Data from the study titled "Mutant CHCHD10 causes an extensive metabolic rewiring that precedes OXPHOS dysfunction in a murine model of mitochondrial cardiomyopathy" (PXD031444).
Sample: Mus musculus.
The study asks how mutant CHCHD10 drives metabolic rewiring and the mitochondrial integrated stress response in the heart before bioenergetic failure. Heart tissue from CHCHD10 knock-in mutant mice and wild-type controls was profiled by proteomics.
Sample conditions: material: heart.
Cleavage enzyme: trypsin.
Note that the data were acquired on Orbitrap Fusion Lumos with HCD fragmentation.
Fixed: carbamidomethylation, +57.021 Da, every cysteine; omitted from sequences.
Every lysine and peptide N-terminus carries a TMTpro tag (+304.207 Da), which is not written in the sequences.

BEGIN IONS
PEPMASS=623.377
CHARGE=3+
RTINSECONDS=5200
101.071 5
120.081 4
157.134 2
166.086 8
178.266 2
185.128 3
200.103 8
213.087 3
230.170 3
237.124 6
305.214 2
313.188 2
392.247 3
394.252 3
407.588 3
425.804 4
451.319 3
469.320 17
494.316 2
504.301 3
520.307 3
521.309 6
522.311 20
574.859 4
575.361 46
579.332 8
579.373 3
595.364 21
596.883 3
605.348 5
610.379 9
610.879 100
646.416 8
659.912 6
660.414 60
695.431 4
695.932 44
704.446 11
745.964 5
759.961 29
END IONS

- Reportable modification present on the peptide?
  No, there is none to report.

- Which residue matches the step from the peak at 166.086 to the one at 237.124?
  For a gap of 71.038, the match is alanine (A), with residue mass 71.037.

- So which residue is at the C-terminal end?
  Phenylalanine, i.e. F.

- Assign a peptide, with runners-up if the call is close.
  1) KLSPDAVAQLAF 99%

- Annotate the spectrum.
  - 610.879: b6²⁺
- 660.414: b7²⁺
- 575.361: b5²⁺
- 695.932: b8²⁺
- 759.961: b9²⁺
- 469.320: b3²⁺
- 200.103: internal AQ
- 166.086: y1
- 237.124: y2
- 101.071: immonium Q
- 120.081: immonium F
- 425.804: b2²⁺
- 185.128: internal LA
- 213.087: internal PD
- 157.134: internal LA-CO
- 313.188: internal AQL
- 305.214: whole tag

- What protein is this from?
  Carnitine O-palmitoyltransferase 2, mitochondrial (Cpt2, P52825), residues 460 to 471.